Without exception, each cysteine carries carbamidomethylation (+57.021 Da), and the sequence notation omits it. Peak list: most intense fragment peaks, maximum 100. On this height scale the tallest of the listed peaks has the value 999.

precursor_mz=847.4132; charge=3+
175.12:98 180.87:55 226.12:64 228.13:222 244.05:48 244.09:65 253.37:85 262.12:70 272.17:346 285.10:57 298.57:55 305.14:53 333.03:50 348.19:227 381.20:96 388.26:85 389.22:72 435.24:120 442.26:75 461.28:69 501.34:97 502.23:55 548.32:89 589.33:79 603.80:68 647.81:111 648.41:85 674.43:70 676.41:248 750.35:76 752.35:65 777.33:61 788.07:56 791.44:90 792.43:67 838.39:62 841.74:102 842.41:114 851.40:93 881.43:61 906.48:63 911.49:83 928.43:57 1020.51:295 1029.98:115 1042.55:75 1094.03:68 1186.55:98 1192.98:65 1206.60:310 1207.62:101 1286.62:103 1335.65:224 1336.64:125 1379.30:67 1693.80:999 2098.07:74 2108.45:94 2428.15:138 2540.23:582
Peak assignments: {"y1": 175.12, "y2": 272.17, "y3": 435.24, "y4": 548.32, "y5": 676.41, "y6": 791.44, "y7": 906.48, "y8": 1020.51, "y9": 1206.60, "y9^2+": 603.80, "y10": 1335.65, "b2": 228.13, "b8": 911.49, "b9": 1042.55, "b12-NH3^2+": 752.35, "precursor-NH3^3+": 841.74, "precursor": 2540.23}
Call: INQKNELAMYEWNDDKLYPR (99%)
Chemical formula: C113H170N30O35S | Intensity explained: 41% | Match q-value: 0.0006

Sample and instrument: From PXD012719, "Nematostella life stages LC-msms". Source organism: Nematostella vectensis. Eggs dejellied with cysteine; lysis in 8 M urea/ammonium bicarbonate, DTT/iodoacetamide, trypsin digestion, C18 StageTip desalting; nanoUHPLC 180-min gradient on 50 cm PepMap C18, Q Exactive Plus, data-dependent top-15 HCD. The sample was digested using trypsin. Fragment peaks have been charge-reduced to 1+ wherever their charge could be determined.